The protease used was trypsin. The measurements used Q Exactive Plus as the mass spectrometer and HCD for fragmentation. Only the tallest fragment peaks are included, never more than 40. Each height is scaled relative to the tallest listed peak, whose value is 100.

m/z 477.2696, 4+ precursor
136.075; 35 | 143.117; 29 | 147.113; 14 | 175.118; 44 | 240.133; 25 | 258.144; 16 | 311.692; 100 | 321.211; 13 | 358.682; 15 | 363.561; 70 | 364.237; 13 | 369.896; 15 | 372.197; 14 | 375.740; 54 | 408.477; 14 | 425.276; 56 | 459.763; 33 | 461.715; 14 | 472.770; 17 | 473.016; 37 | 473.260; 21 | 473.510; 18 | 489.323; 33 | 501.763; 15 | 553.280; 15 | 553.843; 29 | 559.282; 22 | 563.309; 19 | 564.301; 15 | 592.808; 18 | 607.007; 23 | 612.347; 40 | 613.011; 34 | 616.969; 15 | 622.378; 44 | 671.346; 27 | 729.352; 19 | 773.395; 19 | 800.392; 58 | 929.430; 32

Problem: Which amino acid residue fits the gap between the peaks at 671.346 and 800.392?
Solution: The gap amounts to 129.046; the matching residue is glutamate (E) at residue mass 129.043.

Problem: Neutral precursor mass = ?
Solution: It is 1905.049 Da, since (m/z − 1.00728) × 4 gives that value.

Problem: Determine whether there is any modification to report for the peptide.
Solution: None.

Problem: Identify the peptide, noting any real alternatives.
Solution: AGLREGSEEKVKPPRPR
Chance of being right: 0.99

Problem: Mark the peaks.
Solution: {"175.12": "y1", "240.13": "internal EK-H2O", "258.14": "internal EK", "311.69": "y5²⁺", "375.74": "y6²⁺", "425.28": "y7²⁺", "472.77": "p-H2O⁴⁺", "473.02": "p-NH3⁴⁺", "489.32": "y8²⁺", "553.84": "y9²⁺", "612.35": "y16³⁺", "622.38": "y5", "671.35": "b7", "800.39": "b8", "929.43": "b9"}

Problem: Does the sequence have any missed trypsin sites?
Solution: Number missed: 2, directly after R4 and K10.